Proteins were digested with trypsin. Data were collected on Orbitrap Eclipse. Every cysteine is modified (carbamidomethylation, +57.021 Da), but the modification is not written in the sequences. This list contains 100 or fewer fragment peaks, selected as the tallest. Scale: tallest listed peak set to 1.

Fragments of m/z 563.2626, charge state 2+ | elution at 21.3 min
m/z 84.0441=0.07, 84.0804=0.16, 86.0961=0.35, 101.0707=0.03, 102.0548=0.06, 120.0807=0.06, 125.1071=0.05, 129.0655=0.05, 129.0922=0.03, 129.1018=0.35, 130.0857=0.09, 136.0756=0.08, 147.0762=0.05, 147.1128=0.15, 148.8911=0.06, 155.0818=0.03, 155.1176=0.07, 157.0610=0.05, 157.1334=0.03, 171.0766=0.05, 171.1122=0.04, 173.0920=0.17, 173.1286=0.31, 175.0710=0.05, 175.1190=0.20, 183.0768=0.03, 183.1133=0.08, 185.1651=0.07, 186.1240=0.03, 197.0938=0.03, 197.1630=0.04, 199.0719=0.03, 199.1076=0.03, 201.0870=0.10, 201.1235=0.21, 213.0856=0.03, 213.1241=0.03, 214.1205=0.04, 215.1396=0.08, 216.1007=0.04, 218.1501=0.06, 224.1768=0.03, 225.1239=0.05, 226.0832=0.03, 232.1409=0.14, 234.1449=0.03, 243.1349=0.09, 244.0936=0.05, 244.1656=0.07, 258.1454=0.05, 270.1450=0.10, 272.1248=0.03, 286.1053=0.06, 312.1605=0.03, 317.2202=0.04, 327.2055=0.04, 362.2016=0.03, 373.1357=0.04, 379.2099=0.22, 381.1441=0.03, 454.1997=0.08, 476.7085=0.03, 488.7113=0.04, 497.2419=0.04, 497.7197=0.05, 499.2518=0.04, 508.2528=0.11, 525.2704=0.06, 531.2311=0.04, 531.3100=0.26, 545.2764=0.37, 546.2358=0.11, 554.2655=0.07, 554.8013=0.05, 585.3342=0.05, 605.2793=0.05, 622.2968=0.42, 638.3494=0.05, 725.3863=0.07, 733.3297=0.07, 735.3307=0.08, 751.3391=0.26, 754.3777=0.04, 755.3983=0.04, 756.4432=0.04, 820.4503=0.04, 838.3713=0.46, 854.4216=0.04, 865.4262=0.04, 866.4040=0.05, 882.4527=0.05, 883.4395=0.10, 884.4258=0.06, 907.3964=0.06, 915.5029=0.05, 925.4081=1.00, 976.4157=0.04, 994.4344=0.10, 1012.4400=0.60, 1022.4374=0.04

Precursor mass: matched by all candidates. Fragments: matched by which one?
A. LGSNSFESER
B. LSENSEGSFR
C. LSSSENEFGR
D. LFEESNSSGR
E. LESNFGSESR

C fits best.

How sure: 0.99
Fragment annotation: 925.4081 [y8], 1012.4400 [y9], 838.3713 [y7], 622.2968 [y5], 86.0961 [L/I immonium], 173.1286 [a2], 751.3391 [y6], 379.2099 [y3], 201.1235 [b2], 175.1190 [y1], 232.1409 [y2], 508.2528 [y4], 270.1450 [b3-H2O], 994.4344 [y9-H2O], 183.1133 [b2-H2O], 454.1997 [y8-H2O++], 84.0441 [E-H2O immonium], 733.3297 [y6-H2O], 120.0807 [F immonium], 102.0548 [E immonium], 907.3964 [y8-H2O], 244.0936 [int EN], 175.0710 [int SS], 147.0762 [int SS-CO], 497.7197 [y9-H2O++], 157.0610 [int SS-H2O], 216.1007 [int EN-CO], 373.1357 [int ENE], 226.0832 [int EN-H2O]